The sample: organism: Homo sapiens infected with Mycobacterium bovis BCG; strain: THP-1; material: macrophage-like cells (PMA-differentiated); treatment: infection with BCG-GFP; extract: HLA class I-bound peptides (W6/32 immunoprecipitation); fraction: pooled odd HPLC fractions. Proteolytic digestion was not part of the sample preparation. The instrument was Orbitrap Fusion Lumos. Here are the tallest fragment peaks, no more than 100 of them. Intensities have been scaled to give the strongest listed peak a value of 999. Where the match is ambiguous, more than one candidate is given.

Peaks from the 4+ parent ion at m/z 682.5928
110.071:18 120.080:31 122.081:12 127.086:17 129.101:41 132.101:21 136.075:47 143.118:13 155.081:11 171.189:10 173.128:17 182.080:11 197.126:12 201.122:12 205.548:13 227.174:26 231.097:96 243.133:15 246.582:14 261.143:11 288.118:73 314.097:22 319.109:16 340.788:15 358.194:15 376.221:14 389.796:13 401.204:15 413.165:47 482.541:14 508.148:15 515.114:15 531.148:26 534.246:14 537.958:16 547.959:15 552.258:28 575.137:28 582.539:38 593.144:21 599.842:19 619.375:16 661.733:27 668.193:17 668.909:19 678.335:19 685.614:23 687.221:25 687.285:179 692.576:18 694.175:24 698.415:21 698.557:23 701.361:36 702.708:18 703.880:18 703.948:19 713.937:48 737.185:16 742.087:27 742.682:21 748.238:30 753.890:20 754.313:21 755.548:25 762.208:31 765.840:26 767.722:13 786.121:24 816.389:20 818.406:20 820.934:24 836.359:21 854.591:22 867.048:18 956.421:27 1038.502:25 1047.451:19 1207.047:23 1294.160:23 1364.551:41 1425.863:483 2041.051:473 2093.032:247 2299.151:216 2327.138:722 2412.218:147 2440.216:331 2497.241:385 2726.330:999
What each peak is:
231.097 y(2)
288.118 y(3)
401.204 y(4)
2041.051 y(18)
687.285 b(6)
765.840 b(13)++
2093.032 b(18)
2327.138 b(20)
2440.216 b(21)
2497.241 b(22)
1038.502 b(18)-NH3++
2299.151 a(20)
2412.218 a(21)
678.335 parent-NH3++++
127.086 GP-CO internal
155.081 GP internal
197.126 VP internal
110.071 immonium H
120.080 immonium F
Potential peptides:
- (+42.01)-MNGRADFREPNAEVPRPIPHIGPD	fairly confident, 90%
PTMs: acetylation on the N-terminus | Molecular formula: C118H183N37O36S | Mass error: +2.7 ppm | Share of listed intensity explained: 51% | Measured neutral mass: 2726.342 Da